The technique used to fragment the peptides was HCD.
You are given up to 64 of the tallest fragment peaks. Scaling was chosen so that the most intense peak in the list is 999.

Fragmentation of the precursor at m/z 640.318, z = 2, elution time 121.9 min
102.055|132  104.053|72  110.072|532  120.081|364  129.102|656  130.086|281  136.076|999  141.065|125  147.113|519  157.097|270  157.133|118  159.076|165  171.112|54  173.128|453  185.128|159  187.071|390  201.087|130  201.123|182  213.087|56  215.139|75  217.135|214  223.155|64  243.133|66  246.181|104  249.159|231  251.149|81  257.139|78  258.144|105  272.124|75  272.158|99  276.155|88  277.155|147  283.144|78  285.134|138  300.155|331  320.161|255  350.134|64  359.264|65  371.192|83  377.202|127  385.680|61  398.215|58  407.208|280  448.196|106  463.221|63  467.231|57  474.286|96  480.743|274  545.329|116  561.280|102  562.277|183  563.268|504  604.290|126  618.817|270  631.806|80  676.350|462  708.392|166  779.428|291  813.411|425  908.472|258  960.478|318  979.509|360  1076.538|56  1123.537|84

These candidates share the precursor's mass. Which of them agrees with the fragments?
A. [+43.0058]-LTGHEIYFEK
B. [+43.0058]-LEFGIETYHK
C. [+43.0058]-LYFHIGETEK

[+43.0058]-LYFHIGETEK (C).

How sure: confident
Marked peaks: 102.055 [immonium E], 110.072 [immonium H], 120.081 [immonium F], 129.102 [a1], 130.086 [y1-NH3], 136.076 [immonium Y], 147.113 [y1], 157.097 [b1], 159.076 [GE-CO internal], 171.112 [IG internal], 187.071 [GE internal], 223.155 [HI-CO internal], 251.149 [HI internal], 257.139 [FH-CO internal], 258.144 [y2-H2O], 276.155 [y2], 285.134 [FH internal], 300.155 [IGE internal], 320.161 [b2], 377.202 [y3], 407.208 [y7 2+], 448.196 [YFH internal], 467.231 [b3], 480.743 [y8 2+], 561.280 [YFHI internal], 562.277 [y9 2+], 563.268 [y5], 604.290 [b4], 631.806 [p-NH3 2+], 676.350 [y6], 813.411 [y7], 960.478 [y8], 1123.537 [y9]